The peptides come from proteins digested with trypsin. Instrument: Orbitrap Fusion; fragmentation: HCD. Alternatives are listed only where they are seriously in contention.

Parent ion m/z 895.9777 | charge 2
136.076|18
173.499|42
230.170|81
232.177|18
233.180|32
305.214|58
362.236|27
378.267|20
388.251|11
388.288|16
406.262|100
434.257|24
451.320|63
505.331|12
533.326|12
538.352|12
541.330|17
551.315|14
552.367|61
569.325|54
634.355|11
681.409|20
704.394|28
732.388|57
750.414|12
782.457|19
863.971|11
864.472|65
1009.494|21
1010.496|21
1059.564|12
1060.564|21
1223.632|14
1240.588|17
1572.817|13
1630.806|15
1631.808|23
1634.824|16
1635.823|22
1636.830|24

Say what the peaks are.
imm(Y) (136.076); cleaved tag (305.214); a1 (378.267); b1 (406.262); y1 (451.320); a2 (541.330); b2-H2O (551.315); y2 (552.367); b2 (569.325); y3 (681.409); a3 (704.394); b3 (732.388); y4 (782.457); b5 (1009.494); b5 M+1 (1010.496); y6 (1059.564)

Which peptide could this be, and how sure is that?
[TMTpro]-TYYYNTETK[TMTpro] - confident